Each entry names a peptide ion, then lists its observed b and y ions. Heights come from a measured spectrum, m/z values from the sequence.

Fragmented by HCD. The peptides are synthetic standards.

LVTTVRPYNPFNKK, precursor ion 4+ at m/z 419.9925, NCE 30
147.113	48	y1
213.160	38	b2
275.208	12	y2
314.207	2	b3
317.190	35	y5^2+
374.211	2	y6^2+
389.251	19	y3
455.254	4	y11^3+
488.937	7	y12^3+
504.269	2	y8^2+
522.795	100	b9^2+
536.319	14	y4
582.320	12	y9^2+
631.854	56	y10^2+
633.372	42	y5
682.378	70	y11^2+
732.902	37	y12^2+
747.415	4	y6
1007.531	4	y8
1044.584	2	b9

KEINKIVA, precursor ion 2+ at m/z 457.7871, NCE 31
189.123	84	y2
258.145	8	b2
363.729	24	b6^2+
371.229	16	b3
413.263	16	b7^2+
430.302	6	y4
485.272	28	b4
613.367	100	b5
657.429	10	y6
726.451	50	b6
786.472	11	y7

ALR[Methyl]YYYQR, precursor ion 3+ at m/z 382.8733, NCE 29
175.119	29	y1
178.126	2	b3^2+
185.128	4	b2
233.624	3	y3^2+
259.658	2	b4^2+
303.178	45	y2
355.245	20	b3
466.241	86	y3
481.746	78	y6^2+
518.309	16	b4
538.288	100	y7^2+
629.304	16	y4
681.372	19	b5
792.367	10	y5

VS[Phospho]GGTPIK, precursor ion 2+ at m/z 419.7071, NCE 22
147.113	33	y1
260.197	2	y2
267.074	29	b2
357.250	28	y3
458.297	3	y4
482.165	5	b5
515.319	9	y5
572.340	74	y6
739.339	100	y7

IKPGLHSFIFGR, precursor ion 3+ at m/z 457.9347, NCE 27
232.140	1	y2
242.186	5	b2
379.209	4	y3
432.230	9	y7^2+
488.772	2	y8^2+
492.293	3	y4
517.283	5	y9^2+
565.809	100	y10^2+
629.856	5	y11^2+
639.361	6	y5
726.393	15	y6
863.452	6	y7
1033.558	2	y9

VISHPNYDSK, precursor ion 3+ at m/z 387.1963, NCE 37
147.113	32	y1
213.160	4	b2
234.145	100	y2
349.172	25	y3
362.169	3	y6^2+
430.698	4	y7^2+
512.235	25	y4
626.278	20	y5
723.331	65	y6

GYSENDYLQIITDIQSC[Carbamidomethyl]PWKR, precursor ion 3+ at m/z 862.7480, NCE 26
175.119	17	y1
221.092	63	b2
308.124	37	b3
437.167	10	b4
481.237	7	y7^2+
489.293	7	y3
537.779	10	y8^2+
586.346	17	y4
645.817	17	y10^2+
666.237	7	b6
702.359	43	y11^2+
746.377	10	y5
758.901	43	y12^2+
822.930	83	y13^2+
833.409	30	y6
879.472	100	y14^2+
961.004	57	y15^2+
1018.517	57	y16^2+
1074.551	20	y8
1075.539	97	y17^2+
1140.060	30	y18^2+
1183.576	80	y19^2+
1189.578	20	y9
1290.626	27	y10
1403.710	20	y11
1516.794	10	y12

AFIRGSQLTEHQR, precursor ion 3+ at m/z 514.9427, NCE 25
175.119	40	y1
220.622	20	y3^2+
303.178	20	y2
335.667	40	y5^2+
380.709	20	b7^2+
440.236	60	y3
569.279	80	y4
662.858	80	y11^2+
670.327	100	y5
736.392	20	y12^2+
760.410	80	b7
783.411	20	y6
873.494	20	b8